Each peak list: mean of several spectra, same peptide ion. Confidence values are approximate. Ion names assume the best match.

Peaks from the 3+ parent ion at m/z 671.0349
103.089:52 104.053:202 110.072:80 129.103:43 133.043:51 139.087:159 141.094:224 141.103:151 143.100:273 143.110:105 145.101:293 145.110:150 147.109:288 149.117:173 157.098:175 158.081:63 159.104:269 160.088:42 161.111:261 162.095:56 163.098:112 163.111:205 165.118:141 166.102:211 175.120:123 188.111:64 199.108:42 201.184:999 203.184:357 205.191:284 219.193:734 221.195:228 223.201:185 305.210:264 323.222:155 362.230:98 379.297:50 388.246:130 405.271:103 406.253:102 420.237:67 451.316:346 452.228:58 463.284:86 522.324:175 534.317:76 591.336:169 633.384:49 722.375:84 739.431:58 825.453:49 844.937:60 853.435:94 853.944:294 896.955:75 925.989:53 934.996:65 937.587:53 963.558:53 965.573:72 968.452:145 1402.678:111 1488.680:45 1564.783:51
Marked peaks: 451.316 y1 +K(+304.21), 522.324 y3++ +C(+57.02)K(+304.21), 406.253 b1 +(+304.21)-T, 463.284 b2 +G, 534.317 b3 +A, 591.336 b4 +G, 722.375 b5 +M, 853.435 b6 +M, 968.452 b7 +D, 104.053 imm M, 133.043 imm C(cam), 305.210 tag ion
Match: (+304.21)-TGAGMMDC(+57.02)K(+304.21)K(+304.21) (0.90)
Chemical formula: C63[13C]21H147N22[15N]3O24S3; Calculated monoisotopic mass: 2010.0829 Da; Intensity explained: 18%; Backbone bonds with an ion: 8 of 9; Protein match: Elongation factor Ts (tsf, P0A6P1); Location: 16-25

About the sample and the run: This one is from Escherichia coli. Ions fragmented via HCD.